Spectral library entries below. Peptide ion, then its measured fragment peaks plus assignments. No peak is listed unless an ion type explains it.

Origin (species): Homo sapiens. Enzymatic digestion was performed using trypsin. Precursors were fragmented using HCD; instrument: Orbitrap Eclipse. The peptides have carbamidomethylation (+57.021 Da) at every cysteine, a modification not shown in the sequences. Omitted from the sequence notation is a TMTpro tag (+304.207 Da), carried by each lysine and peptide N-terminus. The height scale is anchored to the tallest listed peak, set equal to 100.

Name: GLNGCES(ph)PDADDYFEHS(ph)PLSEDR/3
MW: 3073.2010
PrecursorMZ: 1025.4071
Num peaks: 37
110.071 28 immonium H
120.080 8 immonium F
136.075 14 immonium Y
158.092 8 y1-NH3
175.118 58 y1
213.086 12 int PD
267.108 11 int EH
273.118 7 y2-NH3
290.145 39 y2
302.097 8 int DAD
305.213 11 intact tag
362.235 29 b1
399.150 10 int PDAD
447.324 12 a2
461.721 18 y8-H3PO4²⁺
475.319 31 b2
506.219 28 y4
514.176 9 int PDADD
542.245 6 int PLSED
589.362 30 b3
619.302 10 y5
646.383 27 b4
698.344 12 y6-H2O
716.355 100 y6
778.418 20 a5
785.376 42 y7-H3PO4
806.413 33 b5
907.460 7 a6
922.435 36 y8-H3PO4
935.456 17 b6
1004.476 32 b7-H3PO4
1051.476 25 y9-H3PO4
1198.545 21 y10-H3PO4
1199.547 21 y10-H3PO4 M+1
1216.556 11 b9-H3PO4
1361.606 7 y11-H3PO4
1362.606 7 y11-H3PO4 M+1
Assignment confidence: 99%